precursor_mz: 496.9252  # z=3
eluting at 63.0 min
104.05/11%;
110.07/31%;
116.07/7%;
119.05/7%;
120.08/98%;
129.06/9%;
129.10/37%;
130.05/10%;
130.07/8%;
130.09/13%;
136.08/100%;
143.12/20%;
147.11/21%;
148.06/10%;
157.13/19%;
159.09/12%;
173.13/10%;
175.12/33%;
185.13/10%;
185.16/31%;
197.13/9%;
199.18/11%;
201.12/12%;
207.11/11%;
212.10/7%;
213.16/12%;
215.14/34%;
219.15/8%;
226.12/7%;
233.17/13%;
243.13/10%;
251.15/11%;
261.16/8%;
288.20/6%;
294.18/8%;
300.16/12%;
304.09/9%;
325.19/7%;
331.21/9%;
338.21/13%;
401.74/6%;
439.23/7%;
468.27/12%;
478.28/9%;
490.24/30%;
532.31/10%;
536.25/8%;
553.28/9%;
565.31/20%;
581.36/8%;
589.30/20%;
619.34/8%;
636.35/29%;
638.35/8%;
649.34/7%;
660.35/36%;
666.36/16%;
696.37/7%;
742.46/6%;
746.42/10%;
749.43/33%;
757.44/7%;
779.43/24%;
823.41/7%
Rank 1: NPNLNLYAVWER
Posterior probability: 0.99
Also possible: none close
Modified residues: none
Molecular formula: C68H101N19O19
Bonds covered: 8 of 11
Precursor neutral mass: 1487.754 Da
Residues the ladder does not order: N1-P2, N3-L4, W10-E11
Matched peaks:
104.05/11% none;
110.07/31% none;
116.07/7% none;
119.05/7% none;
120.08/98% none;
129.06/9% none;
129.10/37% none;
130.05/10% none;
130.07/8% none;
130.09/13% none;
136.08/100% Y immonium;
143.12/20% none;
147.11/21% none;
148.06/10% none;
157.13/19% none;
159.09/12% W immonium;
173.13/10% none;
175.12/33% y1;
185.13/10% none;
185.16/31% none;
197.13/9% none;
199.18/11% none;
201.12/12% none;
207.11/11% none;
212.10/7% b2;
213.16/12% none;
215.14/34% none;
219.15/8% none;
226.12/7% none;
233.17/13% none;
243.13/10% none;
251.15/11% none;
261.16/8% none;
288.20/6% none;
294.18/8% none;
300.16/12% none;
304.09/9% none;
325.19/7% internal-PNL;
331.21/9% none;
338.21/13% none;
401.74/6% none;
439.23/7% b4;
468.27/12% none;
478.28/9% none;
490.24/30% y3;
532.31/10% none;
536.25/8% b5-NH3;
553.28/9% b5;
565.31/20% none;
581.36/8% none;
589.30/20% y4;
619.34/8% none;
636.35/29% none;
638.35/8% none;
649.34/7% none;
660.35/36% y5;
666.36/16% b6;
696.37/7% none;
742.46/6% none;
746.42/10% none;
749.43/33% none;
757.44/7% none;
779.43/24% none;
823.41/7% y6

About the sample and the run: The sample analysed here came from Maribacter sp. MAR_2009_72. The study asks how particle-associated Maribacter strains degrade laminarin without a canonical polysaccharide utilization locus. Maribacter sp. MAR_2009_72 was grown on limiting casamino acids alone or with added laminarin, glucose or galactose, in triplicate cultures, and whole-cell proteomes were compared. Sample conditions: strain: MAR_2009_72 (DSM 29384); material: cells; medium: HaHa_100V with 0.3 g/L casamino acids; treatment: galactose; dose: 2 g/L; time: harvest at OD600 0.25. Enzymatic digestion was performed using trypsin. The mass spectrometer used was Q Exactive HF, with HCD as the fragmentation method.